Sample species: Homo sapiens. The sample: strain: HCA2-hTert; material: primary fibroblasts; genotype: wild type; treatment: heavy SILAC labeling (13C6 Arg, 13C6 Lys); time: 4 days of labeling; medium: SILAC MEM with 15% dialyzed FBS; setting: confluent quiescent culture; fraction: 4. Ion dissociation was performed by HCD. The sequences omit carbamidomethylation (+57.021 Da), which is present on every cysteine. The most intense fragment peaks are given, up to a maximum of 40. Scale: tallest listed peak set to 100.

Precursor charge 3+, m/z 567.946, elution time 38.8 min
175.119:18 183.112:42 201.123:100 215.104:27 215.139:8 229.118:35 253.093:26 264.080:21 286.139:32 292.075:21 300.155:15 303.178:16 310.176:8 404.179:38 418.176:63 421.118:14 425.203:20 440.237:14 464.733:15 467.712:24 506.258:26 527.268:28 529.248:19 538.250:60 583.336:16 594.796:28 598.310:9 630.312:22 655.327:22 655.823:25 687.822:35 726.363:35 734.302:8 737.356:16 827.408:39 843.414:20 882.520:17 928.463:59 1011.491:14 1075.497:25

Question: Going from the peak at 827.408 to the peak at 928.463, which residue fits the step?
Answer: The spacing comes out at 101.055. That corresponds to threonine (T), residue mass 101.048.

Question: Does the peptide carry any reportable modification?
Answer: Yes. Reportable: oxidation on M7.

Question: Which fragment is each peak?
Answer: y1 +R 175.119, y2 +Q 303.178, y3 +H 440.237, y4 +S 527.268, y5 +Q 655.327, y6 +A 726.363, y7 +T 827.408, y8 +T 928.463, y8++ 464.733, y9 +M[Oxidation] 1075.497, y9++ 538.250, y10++ +I 594.796, y11++ +A 630.312, y12++ +D 687.822, y13++ +V 737.356, b2 +EV 229.118, y9-CH4SO 1011.491, y9-H2O++ 529.248, y11-CH4SO++ 598.310, y12-CH4SO++ 655.823, b3-H2O 310.176, b4-H2O 425.203, a2 201.123, internal-VD 215.104, internal-VDA 286.139, internal-DAI 300.155

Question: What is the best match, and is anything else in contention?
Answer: EVVDAIM[Oxidation]TTAQSHQR
ID confidence: almost certain, 99%

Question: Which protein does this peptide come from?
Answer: ATP-dependent 6-phosphofructokinase, platelet type (PFKP, Q01813), residues 196 to 210.

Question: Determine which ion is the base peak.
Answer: At m/z 201.123: a2, corresponding to the first 2 residues (EV), charge 1+, minus CO.